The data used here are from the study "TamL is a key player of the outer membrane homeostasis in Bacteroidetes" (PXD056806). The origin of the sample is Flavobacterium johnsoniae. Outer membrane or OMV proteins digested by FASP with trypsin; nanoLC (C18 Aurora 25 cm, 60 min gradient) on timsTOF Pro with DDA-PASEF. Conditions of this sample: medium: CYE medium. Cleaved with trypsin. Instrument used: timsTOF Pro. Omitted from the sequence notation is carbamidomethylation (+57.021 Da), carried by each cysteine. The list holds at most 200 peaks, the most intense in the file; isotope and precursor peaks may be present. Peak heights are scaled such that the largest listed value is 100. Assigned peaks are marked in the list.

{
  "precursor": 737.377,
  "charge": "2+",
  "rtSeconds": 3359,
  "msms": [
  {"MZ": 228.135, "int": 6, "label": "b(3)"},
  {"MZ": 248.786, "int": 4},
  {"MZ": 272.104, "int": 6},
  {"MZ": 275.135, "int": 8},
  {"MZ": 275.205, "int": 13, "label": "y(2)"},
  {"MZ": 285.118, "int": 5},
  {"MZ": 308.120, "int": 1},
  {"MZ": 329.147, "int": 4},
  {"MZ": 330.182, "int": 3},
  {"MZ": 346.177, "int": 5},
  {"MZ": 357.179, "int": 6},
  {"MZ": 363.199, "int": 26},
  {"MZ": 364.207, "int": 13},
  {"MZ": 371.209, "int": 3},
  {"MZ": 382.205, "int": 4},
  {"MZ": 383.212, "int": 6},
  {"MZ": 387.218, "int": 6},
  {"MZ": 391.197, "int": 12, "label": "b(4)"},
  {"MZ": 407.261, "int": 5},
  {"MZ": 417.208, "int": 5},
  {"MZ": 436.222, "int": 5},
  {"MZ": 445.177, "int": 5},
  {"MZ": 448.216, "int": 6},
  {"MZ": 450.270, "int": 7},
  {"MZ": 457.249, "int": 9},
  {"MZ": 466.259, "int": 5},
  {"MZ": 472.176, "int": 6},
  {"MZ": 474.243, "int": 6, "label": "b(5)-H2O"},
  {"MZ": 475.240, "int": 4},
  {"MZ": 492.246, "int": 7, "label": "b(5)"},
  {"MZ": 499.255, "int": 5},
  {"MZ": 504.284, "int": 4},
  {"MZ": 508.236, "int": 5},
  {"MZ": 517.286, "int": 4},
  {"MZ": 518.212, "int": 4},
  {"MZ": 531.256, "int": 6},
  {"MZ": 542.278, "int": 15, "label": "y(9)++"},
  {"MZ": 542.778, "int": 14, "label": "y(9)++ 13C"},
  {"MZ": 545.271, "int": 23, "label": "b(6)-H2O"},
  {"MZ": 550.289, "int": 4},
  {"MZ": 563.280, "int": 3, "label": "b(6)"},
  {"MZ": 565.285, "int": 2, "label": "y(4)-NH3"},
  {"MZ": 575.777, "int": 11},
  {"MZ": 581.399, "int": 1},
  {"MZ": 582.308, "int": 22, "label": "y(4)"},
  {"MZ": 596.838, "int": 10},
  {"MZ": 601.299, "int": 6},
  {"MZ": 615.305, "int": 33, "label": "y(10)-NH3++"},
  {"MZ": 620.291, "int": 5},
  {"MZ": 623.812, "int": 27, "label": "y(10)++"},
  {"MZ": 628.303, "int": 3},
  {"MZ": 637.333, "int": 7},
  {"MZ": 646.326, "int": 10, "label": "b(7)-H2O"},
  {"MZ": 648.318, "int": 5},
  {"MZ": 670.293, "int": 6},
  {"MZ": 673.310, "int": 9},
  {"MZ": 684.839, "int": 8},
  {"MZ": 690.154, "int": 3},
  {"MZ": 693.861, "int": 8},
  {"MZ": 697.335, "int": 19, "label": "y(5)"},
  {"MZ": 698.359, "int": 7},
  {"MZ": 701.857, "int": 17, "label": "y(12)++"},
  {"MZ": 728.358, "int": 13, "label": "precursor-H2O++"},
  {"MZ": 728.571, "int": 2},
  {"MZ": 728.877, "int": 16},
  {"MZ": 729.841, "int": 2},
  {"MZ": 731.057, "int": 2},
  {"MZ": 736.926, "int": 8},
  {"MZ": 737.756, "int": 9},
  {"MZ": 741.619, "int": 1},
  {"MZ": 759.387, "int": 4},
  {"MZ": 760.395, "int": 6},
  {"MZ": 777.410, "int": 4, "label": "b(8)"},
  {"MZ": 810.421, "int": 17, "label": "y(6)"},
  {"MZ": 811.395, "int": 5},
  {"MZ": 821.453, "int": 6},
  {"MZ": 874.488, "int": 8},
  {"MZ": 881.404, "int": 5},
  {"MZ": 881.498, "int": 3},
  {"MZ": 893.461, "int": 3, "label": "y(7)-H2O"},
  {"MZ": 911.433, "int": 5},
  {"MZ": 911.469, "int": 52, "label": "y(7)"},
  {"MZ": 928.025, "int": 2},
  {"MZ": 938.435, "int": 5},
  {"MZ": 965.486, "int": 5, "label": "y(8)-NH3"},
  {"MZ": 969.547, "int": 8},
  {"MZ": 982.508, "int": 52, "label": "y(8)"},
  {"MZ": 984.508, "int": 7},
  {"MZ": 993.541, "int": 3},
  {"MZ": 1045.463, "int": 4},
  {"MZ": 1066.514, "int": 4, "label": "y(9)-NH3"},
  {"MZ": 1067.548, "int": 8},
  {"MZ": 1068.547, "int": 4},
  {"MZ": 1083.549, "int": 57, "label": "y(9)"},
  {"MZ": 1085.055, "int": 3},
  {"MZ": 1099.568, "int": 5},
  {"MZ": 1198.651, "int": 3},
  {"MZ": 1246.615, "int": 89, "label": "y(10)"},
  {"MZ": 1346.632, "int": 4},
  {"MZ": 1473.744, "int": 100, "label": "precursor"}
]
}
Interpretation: AGVYTATIDFCKK 99%
Modified residues: only the fixed ones; Formula: C66H104N16O20S; Calculated mass: 1472.7334 Da; Bond coverage: 9 of 12; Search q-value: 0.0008; Cleavage: one end was not made by the enzyme